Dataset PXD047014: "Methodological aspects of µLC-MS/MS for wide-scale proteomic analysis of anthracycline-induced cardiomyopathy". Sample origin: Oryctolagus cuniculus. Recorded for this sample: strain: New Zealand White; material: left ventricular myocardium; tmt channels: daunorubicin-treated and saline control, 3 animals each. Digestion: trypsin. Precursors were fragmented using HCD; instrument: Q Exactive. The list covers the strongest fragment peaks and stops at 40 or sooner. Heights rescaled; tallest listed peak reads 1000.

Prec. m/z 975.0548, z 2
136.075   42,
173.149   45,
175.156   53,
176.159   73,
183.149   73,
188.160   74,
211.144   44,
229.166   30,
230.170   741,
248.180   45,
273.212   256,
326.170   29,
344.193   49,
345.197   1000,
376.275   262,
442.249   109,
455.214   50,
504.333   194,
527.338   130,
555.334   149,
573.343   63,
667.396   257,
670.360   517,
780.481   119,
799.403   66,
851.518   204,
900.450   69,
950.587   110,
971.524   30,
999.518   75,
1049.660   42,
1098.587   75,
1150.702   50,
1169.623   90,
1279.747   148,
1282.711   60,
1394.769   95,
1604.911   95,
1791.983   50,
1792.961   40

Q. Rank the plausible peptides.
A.
#1 (+229.16)-DPLN(+0.98)ETVVALYQK(+229.16): near certain

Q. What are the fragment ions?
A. y1 376.275, y2 504.333, y3 667.396, y4 780.481, y5 851.518, y6 950.587, y7 1049.660, y8 1150.702, y9 1279.747, y10 1394.769, y12 1604.911, b1 345.197, b2 442.249, b3 555.334, b4 670.360, b5 799.403, b6 900.450, b7 999.518, b8 1098.587, b9 1169.623, b10 1282.711, a3 527.338, a7 971.524, int PL-CO 183.149, int PL 211.144, int PLN(+0.98) 326.170, int PLN(+0.98)E 455.214, Y immonium 136.075, whole tag 230.170

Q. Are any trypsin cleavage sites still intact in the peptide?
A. No missed cleavages.

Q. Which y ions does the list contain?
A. y1, y2, y3, y4, y5, y6, y7, y8, y9, y10 and y12.

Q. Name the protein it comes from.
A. Myosin-7 (MYH7, P04461), residues 163 to 175; it is shared, with other genes numbering 1.

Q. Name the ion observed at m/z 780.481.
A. The peak at m/z 780.481 belongs to y4, i.e. the last 4 residues (LYQK), charge 1+.